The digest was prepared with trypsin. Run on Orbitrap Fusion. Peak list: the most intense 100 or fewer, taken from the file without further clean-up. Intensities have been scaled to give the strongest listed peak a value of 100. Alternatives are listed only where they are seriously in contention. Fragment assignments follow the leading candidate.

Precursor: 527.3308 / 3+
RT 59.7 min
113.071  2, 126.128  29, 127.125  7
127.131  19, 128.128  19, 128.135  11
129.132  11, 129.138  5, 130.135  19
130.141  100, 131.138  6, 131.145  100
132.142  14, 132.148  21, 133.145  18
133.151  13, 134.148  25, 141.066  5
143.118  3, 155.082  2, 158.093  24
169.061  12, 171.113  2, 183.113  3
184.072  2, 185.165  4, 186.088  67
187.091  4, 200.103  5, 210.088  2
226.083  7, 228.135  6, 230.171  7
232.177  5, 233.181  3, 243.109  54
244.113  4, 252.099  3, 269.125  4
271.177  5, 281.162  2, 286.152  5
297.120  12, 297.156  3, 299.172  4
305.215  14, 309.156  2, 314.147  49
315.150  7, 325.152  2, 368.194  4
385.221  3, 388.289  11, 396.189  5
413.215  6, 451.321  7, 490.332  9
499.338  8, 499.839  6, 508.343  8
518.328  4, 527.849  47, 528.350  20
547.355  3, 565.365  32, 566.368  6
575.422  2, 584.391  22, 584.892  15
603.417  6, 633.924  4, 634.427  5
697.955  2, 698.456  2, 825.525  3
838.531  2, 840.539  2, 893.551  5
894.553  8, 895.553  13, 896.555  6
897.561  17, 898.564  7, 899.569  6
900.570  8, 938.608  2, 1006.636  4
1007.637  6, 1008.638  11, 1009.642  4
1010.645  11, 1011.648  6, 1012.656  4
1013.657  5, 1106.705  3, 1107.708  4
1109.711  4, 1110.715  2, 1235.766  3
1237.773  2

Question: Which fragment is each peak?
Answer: 131.145 tag reporter, 130.141 tag reporter, 186.088 b2, 243.109 b3, 314.147 b4, 565.365 y3, 126.128 tag reporter, 134.148 tag reporter, 158.093 a2, 584.391 y6^2, 132.148 tag reporter, 128.128 tag reporter, 127.131 tag reporter, 130.135 tag reporter, 133.145 tag reporter, 584.892 y6^2 13C, 132.142 tag reporter, 305.215 intact tag, 133.151 tag reporter, 169.061 b2-NH3, 297.120 b4-NH3, 129.132 tag reporter, 128.135 tag reporter, 490.332 y2-H2O, 508.343 y2, 499.338 y4^2, 127.125 tag reporter, 226.083 b3-NH3, 451.321 y1, 315.150 b4 13C, 131.138 tag reporter, 566.368 y3 13C, 228.135 int(GAV), 603.417 int(IGK(tmtpro)), 413.215 b5, 499.839 y4^2 13C, 200.103 int(AGA), 396.189 b5-NH3, 129.138 tag reporter, 634.427 y7^2 13C, 286.152 a4, 187.091 b2 13C, 633.924 y7^2, 299.172 int(AGAV), 244.113 b3 13C, 385.221 a5, 143.118 int(AV-CO), 547.355 y3-H2O, 171.113 int(AV), 698.456 y9^2 13C, 697.955 y9^2

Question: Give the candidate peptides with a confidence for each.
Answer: NAGAVIGK(tmtpro)GGK(tmtpro)
Match confidence: high, 99%

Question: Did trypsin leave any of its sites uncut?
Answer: The sequence shows 1: after K8.

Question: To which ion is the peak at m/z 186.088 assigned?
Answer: You are looking at b2 at m/z 186.088, which corresponds to the first 2 residues (NA), charge 1+.

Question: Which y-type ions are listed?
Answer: y1, y2, y3, y4, y6, y7 and y9.

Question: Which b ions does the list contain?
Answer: b2, b3, b4 and b5.